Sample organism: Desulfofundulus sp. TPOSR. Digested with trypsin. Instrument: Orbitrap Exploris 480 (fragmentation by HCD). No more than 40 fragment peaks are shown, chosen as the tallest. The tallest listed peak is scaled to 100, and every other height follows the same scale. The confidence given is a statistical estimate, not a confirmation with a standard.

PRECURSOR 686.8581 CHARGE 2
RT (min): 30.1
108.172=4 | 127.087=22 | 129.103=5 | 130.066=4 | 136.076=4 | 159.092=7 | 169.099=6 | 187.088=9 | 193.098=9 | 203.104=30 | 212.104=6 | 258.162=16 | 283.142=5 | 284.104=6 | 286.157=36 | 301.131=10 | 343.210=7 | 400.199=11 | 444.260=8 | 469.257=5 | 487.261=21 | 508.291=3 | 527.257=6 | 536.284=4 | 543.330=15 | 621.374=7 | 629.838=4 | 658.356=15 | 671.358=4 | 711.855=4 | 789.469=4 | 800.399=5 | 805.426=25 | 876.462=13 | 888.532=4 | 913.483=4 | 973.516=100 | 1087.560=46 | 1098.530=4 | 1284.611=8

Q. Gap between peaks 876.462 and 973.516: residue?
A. Peak-to-peak difference 97.054; matches proline (P), residue mass 97.053.

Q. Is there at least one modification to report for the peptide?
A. No, nothing to report.

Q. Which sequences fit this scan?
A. VWNPAFDVTPAR
Reliability: firm, 99%

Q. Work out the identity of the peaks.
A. {"973.516": "y9", "1087.560": "y10", "286.157": "b2", "805.426": "y7", "487.261": "y9(2+)", "258.162": "a2", "658.356": "y6", "543.330": "y5", "876.462": "y8", "400.199": "b3", "301.131": "int. WN", "444.260": "y4", "343.210": "y3", "159.092": "immonium W", "169.099": "int. PA", "212.104": "int. NP", "283.142": "int. NPA"}